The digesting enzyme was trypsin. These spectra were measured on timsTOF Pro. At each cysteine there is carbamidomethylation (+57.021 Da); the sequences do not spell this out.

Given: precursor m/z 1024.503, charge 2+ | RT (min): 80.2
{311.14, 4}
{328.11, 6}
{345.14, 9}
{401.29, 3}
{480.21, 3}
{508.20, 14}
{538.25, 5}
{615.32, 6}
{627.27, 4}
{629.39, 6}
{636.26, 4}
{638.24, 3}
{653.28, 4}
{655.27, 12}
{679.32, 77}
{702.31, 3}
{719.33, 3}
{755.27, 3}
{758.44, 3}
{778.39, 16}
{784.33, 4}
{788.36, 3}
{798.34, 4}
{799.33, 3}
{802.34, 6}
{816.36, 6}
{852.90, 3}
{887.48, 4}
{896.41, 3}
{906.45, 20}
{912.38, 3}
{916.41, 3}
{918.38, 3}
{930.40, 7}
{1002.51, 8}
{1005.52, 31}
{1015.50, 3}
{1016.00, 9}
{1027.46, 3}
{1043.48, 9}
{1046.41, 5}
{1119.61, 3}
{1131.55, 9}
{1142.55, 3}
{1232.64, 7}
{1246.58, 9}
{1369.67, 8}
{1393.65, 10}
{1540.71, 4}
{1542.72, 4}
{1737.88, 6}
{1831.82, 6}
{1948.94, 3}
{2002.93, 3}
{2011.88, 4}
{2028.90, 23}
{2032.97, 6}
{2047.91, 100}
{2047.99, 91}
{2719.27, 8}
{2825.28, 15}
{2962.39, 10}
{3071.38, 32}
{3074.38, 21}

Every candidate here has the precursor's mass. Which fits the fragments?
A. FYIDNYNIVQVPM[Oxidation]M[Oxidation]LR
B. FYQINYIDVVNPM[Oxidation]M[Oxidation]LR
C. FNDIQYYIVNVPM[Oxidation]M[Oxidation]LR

Final answer: A, FYIDNYNIVQVPM[Oxidation]M[Oxidation]LR. How many b and y ions does each candidate match? 13 for A, 4 for B and 3 for C.

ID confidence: 99%
Labelled peaks: b2 (311.14), y5-CH4SO (615.32), b5-NH3 (636.26), b5 (653.28), y5 (679.32), y6 (778.39), a6 (788.36), b6-H2O (798.34), b6-NH3 (799.33), b6 (816.36), y7 (906.45), b7-H2O (912.38), b7 (930.40), y8 (1005.52), precursor-H2O²⁺ (1015.50), precursor-NH3²⁺ (1016.00), b8 (1043.48), b9 (1142.55), y10 (1232.64), b11 (1369.67), y14 (1737.88), precursor (2047.99)